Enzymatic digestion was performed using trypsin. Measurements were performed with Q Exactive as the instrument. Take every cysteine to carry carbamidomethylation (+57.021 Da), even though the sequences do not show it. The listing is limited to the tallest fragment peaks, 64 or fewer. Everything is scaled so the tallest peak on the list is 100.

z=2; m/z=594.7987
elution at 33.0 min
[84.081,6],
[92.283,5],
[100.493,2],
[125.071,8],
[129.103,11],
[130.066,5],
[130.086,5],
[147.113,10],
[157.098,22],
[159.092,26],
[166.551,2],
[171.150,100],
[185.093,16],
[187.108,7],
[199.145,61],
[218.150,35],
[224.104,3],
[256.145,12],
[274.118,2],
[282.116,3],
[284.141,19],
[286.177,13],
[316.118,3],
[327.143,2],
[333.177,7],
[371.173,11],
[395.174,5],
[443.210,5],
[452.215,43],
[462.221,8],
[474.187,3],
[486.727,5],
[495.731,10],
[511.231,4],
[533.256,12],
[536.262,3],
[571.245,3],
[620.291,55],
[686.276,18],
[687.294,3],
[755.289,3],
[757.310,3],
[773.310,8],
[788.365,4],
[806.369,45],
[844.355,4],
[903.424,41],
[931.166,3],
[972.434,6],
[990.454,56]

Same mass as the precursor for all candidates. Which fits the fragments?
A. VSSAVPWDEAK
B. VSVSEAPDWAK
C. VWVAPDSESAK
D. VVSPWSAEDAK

Answer: D (VVSPWSAEDAK). Per candidate, the matched b and y ions number 4 for A, 6 for B, 3 for C and 13 for D.

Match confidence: 99%
Ion assignments: immonium K-NH3 = 84.081 | y1-H2O = 129.103 | y1-NH3 = 130.086 | y1 = 147.113 | int(SP-CO) = 157.098 | immonium W = 159.092 | a2 = 171.150 | int(SP) = 185.093 | int(VS) = 187.108 | b2 = 199.145 | y2 = 218.150 | int(PW-CO) = 256.145 | int(WS) = 274.118 | int(PW) = 284.141 | b3 = 286.177 | y3 = 333.177 | int(SPW) = 371.173 | y7-NH3++ = 395.174 | y8-H2O++ = 443.210 | y8++ = 452.215 | y4 = 462.221 | y9-H2O++ = 486.727 | y9++ = 495.731 | y5 = 533.256 | y10-H2O++ = 536.262 | y6 = 620.291 | int(PWSAED) = 686.276 | y7-H2O = 788.365 | y7 = 806.369 | y8 = 903.424 | y9 = 990.454